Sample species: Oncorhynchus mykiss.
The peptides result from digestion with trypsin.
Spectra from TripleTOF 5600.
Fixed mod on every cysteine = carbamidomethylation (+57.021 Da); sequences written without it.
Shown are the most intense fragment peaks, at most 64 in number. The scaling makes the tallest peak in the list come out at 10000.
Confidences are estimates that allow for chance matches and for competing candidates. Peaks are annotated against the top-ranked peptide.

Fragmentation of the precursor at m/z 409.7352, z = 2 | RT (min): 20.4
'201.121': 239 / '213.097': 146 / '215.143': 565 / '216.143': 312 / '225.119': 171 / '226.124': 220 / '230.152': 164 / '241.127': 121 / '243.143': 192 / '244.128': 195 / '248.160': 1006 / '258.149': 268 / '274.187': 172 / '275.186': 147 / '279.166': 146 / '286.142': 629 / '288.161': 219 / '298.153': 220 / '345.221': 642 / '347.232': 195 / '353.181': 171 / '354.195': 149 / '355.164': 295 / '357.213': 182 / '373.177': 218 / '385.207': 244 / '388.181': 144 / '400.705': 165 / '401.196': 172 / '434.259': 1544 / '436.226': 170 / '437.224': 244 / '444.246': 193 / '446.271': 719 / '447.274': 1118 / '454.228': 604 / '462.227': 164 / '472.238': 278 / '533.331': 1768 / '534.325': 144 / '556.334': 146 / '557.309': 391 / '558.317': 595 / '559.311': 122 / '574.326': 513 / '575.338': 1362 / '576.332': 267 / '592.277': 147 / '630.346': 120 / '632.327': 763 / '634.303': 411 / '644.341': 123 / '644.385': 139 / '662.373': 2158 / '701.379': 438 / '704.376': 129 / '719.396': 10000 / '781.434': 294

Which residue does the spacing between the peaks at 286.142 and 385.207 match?
The gap is 99.065, which matches valine (V), residue mass 99.068.

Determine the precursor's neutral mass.
817.456 Da; that is (m/z − 1.00728) times 2.

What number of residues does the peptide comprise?
The peptide has 8 residues.

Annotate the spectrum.
m/z 230.152: y2-H2O
m/z 248.160: y2
m/z 258.149: a3
m/z 286.142: b3
m/z 347.232: y3
m/z 357.213: a4
m/z 385.207: b4
m/z 434.259: y4
m/z 444.246: a5
m/z 454.228: b5-H2O
m/z 472.238: b5
m/z 533.331: y5
m/z 662.373: y6
m/z 701.379: y7-H2O
m/z 719.396: y7

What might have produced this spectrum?
VGEVSVTK (99%)